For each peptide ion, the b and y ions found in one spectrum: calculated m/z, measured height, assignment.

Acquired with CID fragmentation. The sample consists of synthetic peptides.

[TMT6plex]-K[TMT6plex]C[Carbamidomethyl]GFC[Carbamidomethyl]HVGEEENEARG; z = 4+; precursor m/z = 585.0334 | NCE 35
303.1775 100 y3
402.7437 30 b3²⁺
416.8842 400 b6³⁺
432.2201 30 y4
449.9070 210 b7³⁺
468.9142 170 b8³⁺
476.2780 50 b4²⁺
511.8844 270 y13³⁺
545.2440 120 y10²⁺
546.2631 150 y5
554.9426 290 b10³⁺
556.2933 490 b5²⁺
597.9568 130 b11³⁺
624.8228 999 b6²⁺
635.9711 110 b12³⁺
674.3569 80 b7²⁺
675.3057 130 y6
678.9853 300 b13³⁺
702.8677 50 b8²⁺
767.3890 40 b9²⁺
804.3483 110 y7
831.9103 20 b10²⁺
896.4316 10 b11²⁺
933.3908 50 y8
990.4123 380 y9
1089.4807 30 y10

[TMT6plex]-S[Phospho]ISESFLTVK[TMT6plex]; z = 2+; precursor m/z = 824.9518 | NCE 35
376.2757 979 y1
397.1686 210 b1
418.7758 10 y5²⁺
462.2918 60 y6²⁺
475.3441 400 y2
510.2526 20 b2
526.8131 40 y7²⁺
570.3291 160 y8²⁺
576.3918 569 y3
597.2847 30 b3
689.4759 689 y4
726.3273 999 b4
813.3593 40 b5
836.5443 310 y5
923.5764 789 y6
960.4277 60 b6
1052.6189 360 y7
1073.5117 280 b7
1139.6510 659 y8
1174.5594 40 b8
1252.7350 420 y9
1273.6278 100 b9

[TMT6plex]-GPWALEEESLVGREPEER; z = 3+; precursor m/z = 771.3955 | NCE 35
287.1917 80 b1
304.1616 460 y2
408.2039 10 y6²⁺
436.7147 20 y7²⁺
486.2489 20 y8²⁺
530.2569 430 y4
542.7909 50 y9²⁺
570.3237 90 b3
586.3069 40 y10²⁺
641.3608 310 b4
650.8282 140 y11²⁺
659.2995 100 y5
754.4449 230 b5
779.8708 10 y13²⁺
815.4006 40 y6
827.4435 230 b13²⁺
872.4221 80 y7
883.4875 290 b6
891.9648 320 b14²⁺
964.9711 30 y16²⁺
971.4905 30 y8
1005.0125 999 b16²⁺
1012.5301 180 b7
1013.4974 370 y17²⁺
1069.5338 390 b17²⁺
1084.5746 10 y9
1141.5728 170 b8
1171.6066 20 y10
1228.6047 50 b9
1341.6888 40 b10
1440.7572 40 b11
1497.7787 20 b12

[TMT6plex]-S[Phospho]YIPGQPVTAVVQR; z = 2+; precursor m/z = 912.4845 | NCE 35
303.1775 10 y2
397.1686 30 b1
402.2459 20 y3
501.3144 20 y4
560.2319 30 b2
572.3515 30 y5
673.3992 519 y6
770.3687 20 b4
772.4676 20 y7
827.3902 70 b5
869.5203 300 y8
955.4488 90 b6
997.5789 40 y9
1054.6003 40 y10
1151.6531 999 y11
1264.7372 80 y12
1422.7231 30 b11
1427.8005 70 y13
1521.7915 10 b12
1649.8501 60 b13

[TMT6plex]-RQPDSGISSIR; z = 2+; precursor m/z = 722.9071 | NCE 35
288.2030 108 y2
375.2350 108 y3
386.2713 999 b1
407.2245 31 b5²⁺
435.7352 46 b6²⁺
462.2671 138 y4
492.2772 123 b7²⁺
514.3299 369 b2
535.7932 138 b8²⁺
575.3511 77 y5
579.3093 476 b9²⁺
611.3827 230 b3
632.3726 200 y6
635.8513 553 b10²⁺
719.4046 31 y7
726.4096 692 b4
813.4417 61 b5
834.4316 138 y8
870.4631 77 b6
931.4843 999 y9
983.5472 123 b7
1059.5430 676 y10
1070.5792 61 b8
1157.6112 184 b9
1270.6953 522 b10

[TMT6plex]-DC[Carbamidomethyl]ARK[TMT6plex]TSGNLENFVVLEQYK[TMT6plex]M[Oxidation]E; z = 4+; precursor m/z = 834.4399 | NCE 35
295.0958 20 y2
345.1971 20 b1
408.2122 10 y4²⁺
472.2415 20 y5²⁺
505.2278 10 b2
521.2889 20 b10³⁺
536.7628 10 y6²⁺
564.3031 20 b11³⁺
593.3048 20 y7²⁺
602.3174 20 b12³⁺
642.8390 40 y8²⁺
651.3402 170 b13³⁺
652.3537 300 y3
667.8662 10 b8²⁺
684.3630 579 b14³⁺
717.3858 999 b15³⁺
755.0805 300 b16³⁺
781.4297 20 b10²⁺
798.0947 979 b17³⁺
815.4171 170 y4
840.7809 759 b18³⁺
845.9510 20 b11²⁺
895.1353 929 b19³⁺
902.9724 40 b12²⁺
943.4756 170 y5
943.9922 80 y13²⁺
976.5067 50 b13²⁺
1014.2213 879 b20³⁺
1026.0409 240 b14²⁺
1063.2330 10 b21³⁺
1072.5182 140 y6
1075.5751 310 b15²⁺
1132.1171 140 b16²⁺
1185.6023 80 y7
1196.6384 120 b17²⁺
1260.6677 60 b18²⁺
1284.6707 40 y8

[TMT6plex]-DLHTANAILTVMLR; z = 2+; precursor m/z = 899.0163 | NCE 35
288.2030 10 y2
345.1971 789 b1
419.2435 130 y3
423.2675 40 y7²⁺
458.2812 579 b2
476.7561 529 b7²⁺
518.3119 50 y4
533.2982 190 b8²⁺
551.3260 30 y10²⁺
589.8402 230 b9²⁺
595.3401 370 b3
619.3596 180 y5
640.3640 60 b10²⁺
670.3794 100 y12²⁺
689.8983 40 b11²⁺
696.3878 240 b4
732.4437 400 y6
755.4185 120 b12²⁺
767.4249 220 b5
811.9605 120 b13²⁺
845.5277 440 y7
881.4678 999 b6
916.5648 220 y8
952.5049 270 b7
1030.6078 400 y9
1065.5890 310 b8
1101.6449 639 y10
1178.6731 200 b9
1202.6925 739 y11
1279.7208 30 b10
1339.7515 639 y12
1378.7892 20 b11
1452.8356 340 y13
1509.8297 80 b12
1622.9137 160 b13

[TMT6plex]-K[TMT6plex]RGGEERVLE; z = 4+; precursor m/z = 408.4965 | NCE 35
148.0604 253 y1
248.5146 152 b2³⁺
258.6606 38 y4²⁺
261.1445 89 y2
267.5217 51 b3³⁺
286.5289 101 b4³⁺
294.2177 76 b1²⁺
323.1819 139 y5²⁺
329.5431 405 b5³⁺
348.8526 25 y9³⁺
360.2129 101 y3
372.2682 999 b2²⁺
387.7032 291 y6²⁺
400.7790 569 b3²⁺
416.2140 51 y7²⁺
424.5910 392 b7³⁺
429.2897 76 b4²⁺
444.7247 63 y8²⁺
457.6138 367 b8³⁺
495.3085 405 b9³⁺
516.3140 101 y4
522.7753 13 y9²⁺
558.3323 63 b6²⁺
587.4281 13 b1
636.3829 13 b7²⁺
645.3566 101 y5
774.3992 13 y6
888.4421 25 y8

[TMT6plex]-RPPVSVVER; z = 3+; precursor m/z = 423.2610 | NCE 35
175.1190 220 y1
193.6393 20 b1²⁺
251.6528 10 y4²⁺
290.6920 10 b3²⁺
304.1616 30 y2
340.2263 30 b4²⁺
344.7030 70 y6²⁺
383.7423 100 b5²⁺
386.2713 50 b1
393.2294 30 y7²⁺
403.2299 170 y3
433.2765 110 b6²⁺
441.7558 80 y8²⁺
483.3241 420 b2
502.2984 70 y4
547.3320 999 b8²⁺
589.3304 270 y5
688.3988 30 y6
785.4516 10 y7
865.5457 20 b6
882.5043 30 y8

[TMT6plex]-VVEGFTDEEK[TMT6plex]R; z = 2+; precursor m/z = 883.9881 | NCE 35
329.2386 300 b1
428.3070 220 b2
503.7720 10 y6²⁺
532.3768 589 y2
557.3496 430 b3
577.3062 10 y7²⁺
605.8169 310 y8²⁺
614.3711 140 b4
661.4194 250 y3
670.3382 50 y9²⁺
719.8724 60 y10²⁺
761.4395 180 b5
790.4620 999 y4
796.9323 180 b10²⁺
862.4872 300 b6
905.4890 80 y5
977.5141 969 b7
1006.5367 110 y6
1106.5568 190 b8
1153.6051 70 y7
1210.6266 470 y8
1235.5994 330 b9
1339.6691 160 y9
1438.7375 280 y10
1592.8572 130 b10

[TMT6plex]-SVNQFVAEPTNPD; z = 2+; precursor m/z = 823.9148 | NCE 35
231.0975 10 y2
345.1405 30 y3
416.2707 10 b2
530.3136 10 b3
543.2409 689 y5
658.3721 70 b4
672.2835 190 y6
743.3206 210 y7
805.4406 50 b5
842.3890 30 y8
904.5090 290 b6
975.5461 260 b7
989.4575 30 y9
1104.5887 999 b8
1302.6891 30 b10
1416.7321 240 b11

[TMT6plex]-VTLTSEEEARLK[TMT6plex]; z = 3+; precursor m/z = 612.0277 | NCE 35
329.2386 130 b1
358.7527 789 y4²⁺
376.2757 410 y1
423.2740 340 y5²⁺
430.2863 120 b2
487.7953 579 y6²⁺
489.3598 430 y2
543.3704 120 b3
552.3165 50 y7²⁺
595.8326 230 y8²⁺
644.4180 160 b4
645.4609 60 y3
646.3564 220 y9²⁺
673.3617 350 b10²⁺
702.8984 290 y10²⁺
716.4980 50 y4
729.9037 170 b11²⁺
731.4501 160 b5
753.4222 999 y11²⁺
845.5406 30 y5
860.4927 360 b6
974.5832 30 y6
989.5353 240 b7
1103.6259 20 y7
1118.5779 300 b8
1189.6150 30 b9
1190.6578 20 y8
1291.7056 20 y9